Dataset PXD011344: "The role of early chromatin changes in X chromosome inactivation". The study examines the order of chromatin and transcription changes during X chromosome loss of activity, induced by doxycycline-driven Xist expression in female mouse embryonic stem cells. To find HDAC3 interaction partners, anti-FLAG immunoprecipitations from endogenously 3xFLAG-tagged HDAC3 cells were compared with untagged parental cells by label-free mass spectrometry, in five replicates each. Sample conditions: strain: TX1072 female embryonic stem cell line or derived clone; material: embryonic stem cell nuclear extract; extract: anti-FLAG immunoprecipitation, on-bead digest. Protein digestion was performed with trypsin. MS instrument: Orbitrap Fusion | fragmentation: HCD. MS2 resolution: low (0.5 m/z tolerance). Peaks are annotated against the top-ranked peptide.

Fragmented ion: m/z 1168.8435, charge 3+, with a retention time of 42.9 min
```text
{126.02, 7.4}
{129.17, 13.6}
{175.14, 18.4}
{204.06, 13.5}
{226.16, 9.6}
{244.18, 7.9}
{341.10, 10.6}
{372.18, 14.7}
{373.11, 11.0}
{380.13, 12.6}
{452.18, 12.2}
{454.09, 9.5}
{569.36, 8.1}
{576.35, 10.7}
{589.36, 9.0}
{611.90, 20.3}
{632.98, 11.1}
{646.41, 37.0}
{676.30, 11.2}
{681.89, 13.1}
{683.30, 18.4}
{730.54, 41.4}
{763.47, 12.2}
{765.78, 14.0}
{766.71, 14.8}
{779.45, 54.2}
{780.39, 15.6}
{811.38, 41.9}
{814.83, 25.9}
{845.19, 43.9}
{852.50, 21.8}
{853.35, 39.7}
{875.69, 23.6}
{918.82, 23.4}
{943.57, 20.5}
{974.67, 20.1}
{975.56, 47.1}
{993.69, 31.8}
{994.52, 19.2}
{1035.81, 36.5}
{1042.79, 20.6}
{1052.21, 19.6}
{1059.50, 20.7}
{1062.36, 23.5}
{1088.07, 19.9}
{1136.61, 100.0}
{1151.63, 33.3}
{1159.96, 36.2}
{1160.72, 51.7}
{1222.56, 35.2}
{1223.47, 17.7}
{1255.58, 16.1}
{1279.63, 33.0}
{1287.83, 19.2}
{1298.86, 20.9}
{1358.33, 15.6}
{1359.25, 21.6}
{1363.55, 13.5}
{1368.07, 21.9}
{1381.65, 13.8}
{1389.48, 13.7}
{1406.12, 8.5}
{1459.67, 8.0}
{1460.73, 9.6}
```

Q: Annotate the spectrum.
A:
y(1) +R: 175.14
y(4) +CSS: 452.18
y(5) +H: 589.36
y(6) +S: 676.30
y(7) +S: 763.47
y(12): 1222.56
y(12)++: 611.90
y(13) +S[+79.9663]: 1389.48
y(14) +A: 1460.73
y(15)++ +P: 779.45
y(16)++ +A: 814.83
y(20)++: 1035.81
y(30)+++: 1042.79
b(4): 380.13
b(7) +STD: 683.30
b(8) +Q: 811.38
b(11) +PQD: 1151.63
b(11)++: 576.35
b(12)++ +L: 632.98
b(19)++: 974.67
y(2)-H2O: 244.18
y(13)-H3PO4++: 646.41
y(14)-H3PO4++: 681.89
y(15)-H3PO4: 1459.67
y(15)-H3PO4++: 730.54
b(3)-NH3: 226.16
b(28)-H2O++: 1406.12
y(26)-H3PO4++ or y(25)++: 1298.86
prec-H3PO4+++: 1136.61
y(12) M+1: 1223.47

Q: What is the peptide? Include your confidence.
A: ANGHSTDQPQDLLGNSLQAPAS[+79.9663]PSSSTSSHCSSR
Confidence: fairly confident, 95%